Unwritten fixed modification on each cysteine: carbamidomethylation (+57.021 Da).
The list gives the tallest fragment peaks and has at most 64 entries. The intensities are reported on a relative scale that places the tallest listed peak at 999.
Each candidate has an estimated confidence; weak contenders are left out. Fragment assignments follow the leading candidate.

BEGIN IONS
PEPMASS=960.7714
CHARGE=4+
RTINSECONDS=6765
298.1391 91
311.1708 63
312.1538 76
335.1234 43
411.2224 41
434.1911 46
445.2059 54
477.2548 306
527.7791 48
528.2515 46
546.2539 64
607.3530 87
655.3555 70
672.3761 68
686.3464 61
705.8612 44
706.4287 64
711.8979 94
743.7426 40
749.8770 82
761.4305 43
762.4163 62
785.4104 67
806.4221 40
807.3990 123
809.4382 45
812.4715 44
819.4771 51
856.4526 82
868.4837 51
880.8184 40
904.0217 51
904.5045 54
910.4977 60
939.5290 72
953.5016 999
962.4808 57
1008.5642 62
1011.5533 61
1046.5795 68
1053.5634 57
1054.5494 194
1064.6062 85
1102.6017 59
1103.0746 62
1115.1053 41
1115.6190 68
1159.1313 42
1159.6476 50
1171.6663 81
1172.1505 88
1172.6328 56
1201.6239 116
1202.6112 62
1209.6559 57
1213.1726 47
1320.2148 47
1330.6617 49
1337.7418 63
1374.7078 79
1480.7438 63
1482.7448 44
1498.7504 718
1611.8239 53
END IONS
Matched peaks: 686.3464 -> y6, 785.4104 -> y7, 856.4526 -> y8, 953.5016 -> y9, 477.2548 -> y9²⁺, 1054.5494 -> y10, 527.7791 -> y10²⁺, 1201.6239 -> y11, 1330.6617 -> y12, 1498.7504 -> y14, 749.8770 -> y14²⁺, 1611.8239 -> y15, 806.4221 -> y15²⁺, 1102.6017 -> y21²⁺, 1159.1313 -> y22²⁺, 312.1538 -> b3, 411.2224 -> b4, 705.8612 -> b12²⁺, 868.4837 -> b15²⁺, 1046.5795 -> b19²⁺, 1115.1053 -> b20²⁺, 743.7426 -> b20³⁺, 1171.6663 -> b21²⁺, 1320.2148 -> b24²⁺, 1480.7438 -> y14-H2O, 910.4977 -> b16-NH3²⁺, 298.1391 -> int. PAE, 311.1708 -> int. PVN, 445.2059 -> int. PAEF, 546.2539 -> int. PAEFT
Candidate sequences:
#1 VDPVNFKLLSHCLLVTLAAHLPAEFTPAVH[+15.9949]ASLDK (prob. 0.35)
#2 something unlisted (prob. 0.65)
Precursor neutral mass: 3839.056 Da

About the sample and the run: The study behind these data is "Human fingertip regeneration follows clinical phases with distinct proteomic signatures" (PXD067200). Species sampled: Homo sapiens. Recorded for this sample: material: wound fluid; clinical group: fingertip amputation wound; treatment: silicone finger cap. Digestion of the proteins employed trypsin. The measurements were made on Q Exactive HF.